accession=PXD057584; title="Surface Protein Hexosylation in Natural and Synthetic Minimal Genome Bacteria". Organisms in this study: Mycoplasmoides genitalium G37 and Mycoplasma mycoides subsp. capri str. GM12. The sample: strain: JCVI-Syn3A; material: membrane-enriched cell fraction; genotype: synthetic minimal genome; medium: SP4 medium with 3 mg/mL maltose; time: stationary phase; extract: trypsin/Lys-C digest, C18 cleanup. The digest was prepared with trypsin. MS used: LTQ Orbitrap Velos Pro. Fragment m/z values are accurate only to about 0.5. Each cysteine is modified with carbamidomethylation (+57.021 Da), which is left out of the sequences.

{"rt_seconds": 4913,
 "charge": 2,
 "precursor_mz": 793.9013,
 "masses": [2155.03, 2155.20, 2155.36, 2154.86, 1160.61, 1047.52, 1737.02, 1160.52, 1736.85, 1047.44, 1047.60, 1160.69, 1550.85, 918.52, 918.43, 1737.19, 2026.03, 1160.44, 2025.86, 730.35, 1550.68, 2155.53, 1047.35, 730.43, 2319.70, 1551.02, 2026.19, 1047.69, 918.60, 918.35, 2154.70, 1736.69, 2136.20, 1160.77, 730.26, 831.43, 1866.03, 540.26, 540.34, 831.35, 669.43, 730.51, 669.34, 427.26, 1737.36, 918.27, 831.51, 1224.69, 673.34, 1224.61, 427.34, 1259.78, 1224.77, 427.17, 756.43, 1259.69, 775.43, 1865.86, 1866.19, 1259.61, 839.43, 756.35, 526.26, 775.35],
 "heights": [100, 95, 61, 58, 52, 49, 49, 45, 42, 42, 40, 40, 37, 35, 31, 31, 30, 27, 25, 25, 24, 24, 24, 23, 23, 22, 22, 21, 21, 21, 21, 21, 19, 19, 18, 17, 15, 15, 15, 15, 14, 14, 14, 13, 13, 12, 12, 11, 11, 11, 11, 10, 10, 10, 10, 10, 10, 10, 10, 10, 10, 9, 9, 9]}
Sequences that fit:
1) VDLVIESTGFYTDK, probability 0.90
Molecular formula: C72H111N15O25 | Error: +0.3 ppm | Bond coverage: 9 of 13 | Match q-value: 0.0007 | Protein: Glyceraldehyde-3-phosphate dehydrogenase (gap, A0AAE2EJ88) | Location: 90-103
Annotated peaks:
* 526.26 = y4
* 673.34 = y5
* 730.35 = y6
* 831.43 = y7
* 918.52 = y8
* 1047.52 = y9
* 1160.61 = y10
* 1259.78 = y11
* 427.26 = b4
* 540.26 = b5
* 669.43 = b6
* 756.43 = b7
* 1224.69 = b11
* 839.43 = b8-H2O